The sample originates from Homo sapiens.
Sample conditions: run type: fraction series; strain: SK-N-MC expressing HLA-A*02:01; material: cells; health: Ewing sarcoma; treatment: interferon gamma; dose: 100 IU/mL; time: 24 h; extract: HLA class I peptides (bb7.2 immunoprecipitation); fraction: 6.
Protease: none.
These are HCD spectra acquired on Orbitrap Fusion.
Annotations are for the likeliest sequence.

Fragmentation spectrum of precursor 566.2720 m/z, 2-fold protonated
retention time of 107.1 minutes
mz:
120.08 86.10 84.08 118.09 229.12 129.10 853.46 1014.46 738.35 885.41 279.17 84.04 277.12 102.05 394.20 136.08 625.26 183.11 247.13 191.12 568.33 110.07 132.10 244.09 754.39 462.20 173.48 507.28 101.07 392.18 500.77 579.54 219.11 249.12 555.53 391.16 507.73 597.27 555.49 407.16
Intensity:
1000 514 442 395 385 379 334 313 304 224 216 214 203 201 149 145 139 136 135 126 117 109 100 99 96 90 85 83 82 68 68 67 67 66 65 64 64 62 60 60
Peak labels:
118.09  y1 +V
247.13  y2 +E
394.20  y3 +F
507.28  y4 +L
219.11  b2 +AF
462.20  b4 +QD
625.26  b5 +Y
738.35  b6 +L
885.41  b7 +F
1014.46  b8 +E
229.12  y2-H2O
191.12  a2
597.27  a5
244.09  int(QD)
249.12  int(FE-CO)
277.12  int(FE)
391.16  int(FQD)
392.18  int(DYL)
407.16  int(QDY)
84.04  imm. E-H2O
86.10  imm. L/I
101.07  imm. Q
102.05  imm. E
120.08  imm. F
136.08  imm. Y
Sequences that fit:
1. AFQDYLFEV	99%
Mods: none; Formula: C55H74N10O16; Calculated monoisotopic mass: 1130.5284 Da; Mass error: +0.9 ppm; Share of listed intensity explained: 69%; Backbone bonds with an ion: 6 of 8; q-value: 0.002; Protein match: Protein MIS12 homolog (MIS12, Q9H081); Residues: 27-35; Organism: Homo sapiens; Precursor neutral mass: 1130.529 Da; Residues whose order the peaks leave open: A1-F2, Q3-D4